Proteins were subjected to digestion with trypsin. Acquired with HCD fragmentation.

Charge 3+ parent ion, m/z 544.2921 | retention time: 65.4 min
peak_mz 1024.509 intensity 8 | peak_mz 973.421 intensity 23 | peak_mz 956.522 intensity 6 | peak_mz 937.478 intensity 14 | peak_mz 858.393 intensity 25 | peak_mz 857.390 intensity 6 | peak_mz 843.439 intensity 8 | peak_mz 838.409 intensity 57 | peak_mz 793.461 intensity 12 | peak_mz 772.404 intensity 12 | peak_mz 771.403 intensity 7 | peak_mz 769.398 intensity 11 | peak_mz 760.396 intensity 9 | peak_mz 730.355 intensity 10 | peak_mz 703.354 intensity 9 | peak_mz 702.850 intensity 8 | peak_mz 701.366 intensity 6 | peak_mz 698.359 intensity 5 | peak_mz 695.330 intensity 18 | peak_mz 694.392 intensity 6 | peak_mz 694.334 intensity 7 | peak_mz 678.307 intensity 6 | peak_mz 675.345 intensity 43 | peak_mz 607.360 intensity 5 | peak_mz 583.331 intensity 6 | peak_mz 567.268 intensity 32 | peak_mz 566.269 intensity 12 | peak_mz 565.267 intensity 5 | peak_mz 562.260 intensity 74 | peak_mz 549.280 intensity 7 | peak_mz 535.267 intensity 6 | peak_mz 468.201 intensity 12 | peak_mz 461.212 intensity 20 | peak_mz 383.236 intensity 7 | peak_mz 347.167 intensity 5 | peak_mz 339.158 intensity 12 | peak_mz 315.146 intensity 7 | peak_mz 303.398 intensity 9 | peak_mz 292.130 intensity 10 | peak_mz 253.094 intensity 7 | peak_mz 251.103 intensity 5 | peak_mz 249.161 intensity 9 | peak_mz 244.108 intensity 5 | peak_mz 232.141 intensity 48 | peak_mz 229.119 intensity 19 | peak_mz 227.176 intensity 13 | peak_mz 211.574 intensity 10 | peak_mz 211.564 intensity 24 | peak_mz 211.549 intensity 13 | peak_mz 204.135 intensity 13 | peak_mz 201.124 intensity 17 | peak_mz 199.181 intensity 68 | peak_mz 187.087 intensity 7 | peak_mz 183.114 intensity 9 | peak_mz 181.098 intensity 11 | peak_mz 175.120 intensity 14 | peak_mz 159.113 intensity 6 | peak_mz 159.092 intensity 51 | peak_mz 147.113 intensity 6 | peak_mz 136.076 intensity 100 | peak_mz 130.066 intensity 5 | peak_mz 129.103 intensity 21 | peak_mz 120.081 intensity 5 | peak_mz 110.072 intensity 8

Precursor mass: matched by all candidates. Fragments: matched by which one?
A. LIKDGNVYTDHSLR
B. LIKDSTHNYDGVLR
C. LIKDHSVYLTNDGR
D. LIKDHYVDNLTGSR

C, sequence LIKDHSVYLTNDGR.

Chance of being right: 99%
Ions assigned: imm. H (110.072); imm. Y (136.076); y1 (175.120); a2 (199.181); b2 (227.176); y2 (232.141); int DH (253.094); y3 (347.167); y4 (461.212); y5 (562.260); b5 (607.360); y6 (675.345); y12-NH3++ (694.334); b6 (694.392); y12++ (702.850); y12++ 13C (703.354); b7 (793.461); y7 (838.409); y8 (937.478); b8 (956.522); y9 (1024.509)